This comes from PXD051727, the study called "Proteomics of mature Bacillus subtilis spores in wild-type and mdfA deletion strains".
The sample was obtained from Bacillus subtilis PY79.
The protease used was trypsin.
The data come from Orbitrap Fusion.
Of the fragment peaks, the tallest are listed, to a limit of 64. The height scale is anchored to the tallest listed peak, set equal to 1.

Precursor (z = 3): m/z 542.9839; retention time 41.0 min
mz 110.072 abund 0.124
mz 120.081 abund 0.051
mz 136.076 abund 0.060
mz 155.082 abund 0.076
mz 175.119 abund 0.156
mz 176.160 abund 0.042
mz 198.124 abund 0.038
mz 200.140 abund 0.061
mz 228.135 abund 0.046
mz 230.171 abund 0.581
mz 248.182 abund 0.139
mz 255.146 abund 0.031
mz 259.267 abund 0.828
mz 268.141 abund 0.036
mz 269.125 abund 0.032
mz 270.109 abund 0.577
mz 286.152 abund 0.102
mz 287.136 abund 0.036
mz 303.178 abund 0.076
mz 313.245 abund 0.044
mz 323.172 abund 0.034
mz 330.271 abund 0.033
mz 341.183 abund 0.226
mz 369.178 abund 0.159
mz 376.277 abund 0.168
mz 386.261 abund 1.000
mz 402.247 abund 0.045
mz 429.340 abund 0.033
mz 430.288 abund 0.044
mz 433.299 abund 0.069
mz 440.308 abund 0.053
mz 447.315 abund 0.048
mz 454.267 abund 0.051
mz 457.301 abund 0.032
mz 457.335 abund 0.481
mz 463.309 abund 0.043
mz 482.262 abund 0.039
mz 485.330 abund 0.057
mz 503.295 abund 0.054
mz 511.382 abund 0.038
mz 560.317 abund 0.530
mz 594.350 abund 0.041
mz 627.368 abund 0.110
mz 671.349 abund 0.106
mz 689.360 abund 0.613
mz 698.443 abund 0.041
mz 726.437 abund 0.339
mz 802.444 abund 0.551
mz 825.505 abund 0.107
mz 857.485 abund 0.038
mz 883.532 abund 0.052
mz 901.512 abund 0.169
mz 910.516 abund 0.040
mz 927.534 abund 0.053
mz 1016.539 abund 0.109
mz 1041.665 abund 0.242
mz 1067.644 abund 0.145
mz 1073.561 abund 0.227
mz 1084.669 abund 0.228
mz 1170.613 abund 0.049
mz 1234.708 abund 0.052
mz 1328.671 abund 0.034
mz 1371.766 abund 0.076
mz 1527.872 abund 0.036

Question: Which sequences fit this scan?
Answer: VK[TMT6plex]PGDVLEGTVQR - 99%

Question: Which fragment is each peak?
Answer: y6 689.36, whole tag 230.17, internal-PGD 270.11, y7 802.44, y5 560.32, b2 457.34, b5 726.44, y10 1073.56, y8 901.51, internal-PGDV 369.18, y1 175.12, internal-K[TMT6plex]PGD 627.37, y9 1016.54, b6 825.51, y6-H2O 671.35, y2-NH3 286.15, internal-PG 155.08, y2 303.18, internal-VQ-CO 200.14, y4 503.30, b2-NH3 440.31, y11 1170.61, internal-VQ 228.14, y3 402.25, a5 698.44, internal-PGDVL 482.26, y12 1527.87, a2 429.34

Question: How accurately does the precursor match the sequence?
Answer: Theory gives m/z 542.9841; the error is then -0.3 ppm.